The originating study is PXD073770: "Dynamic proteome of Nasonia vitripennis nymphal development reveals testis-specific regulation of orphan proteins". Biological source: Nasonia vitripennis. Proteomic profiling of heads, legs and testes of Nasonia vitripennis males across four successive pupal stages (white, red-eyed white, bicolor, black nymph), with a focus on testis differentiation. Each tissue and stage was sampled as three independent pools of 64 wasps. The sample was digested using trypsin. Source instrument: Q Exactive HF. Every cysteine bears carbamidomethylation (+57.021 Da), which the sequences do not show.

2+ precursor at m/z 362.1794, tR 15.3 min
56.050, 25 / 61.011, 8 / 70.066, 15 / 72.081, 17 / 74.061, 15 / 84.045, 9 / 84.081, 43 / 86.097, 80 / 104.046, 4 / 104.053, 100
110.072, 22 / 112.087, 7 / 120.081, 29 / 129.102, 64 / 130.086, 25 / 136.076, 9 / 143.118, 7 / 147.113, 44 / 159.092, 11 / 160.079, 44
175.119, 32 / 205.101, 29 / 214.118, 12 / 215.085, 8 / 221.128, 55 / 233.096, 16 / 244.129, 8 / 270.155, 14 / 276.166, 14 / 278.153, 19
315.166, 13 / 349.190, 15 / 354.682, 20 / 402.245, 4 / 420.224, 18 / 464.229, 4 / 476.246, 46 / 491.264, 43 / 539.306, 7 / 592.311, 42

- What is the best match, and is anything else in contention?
  MTAAAMK (0.99)

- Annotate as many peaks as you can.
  [(74.061, "imm T"), (84.081, "imm K-NH3"), (104.053, "imm M"), (129.102, "y1-H2O"), (130.086, "y1-NH3"), (147.113, "y1"), (205.101, "a2"), (214.118, "int(AAA)"), (215.085, "b2-H2O"), (233.096, "b2"), (244.129, "int(TAA)"), (278.153, "y2"), (315.166, "int(TAAA)"), (349.190, "y3"), (420.224, "y4"), (491.264, "y5"), (592.311, "y6")]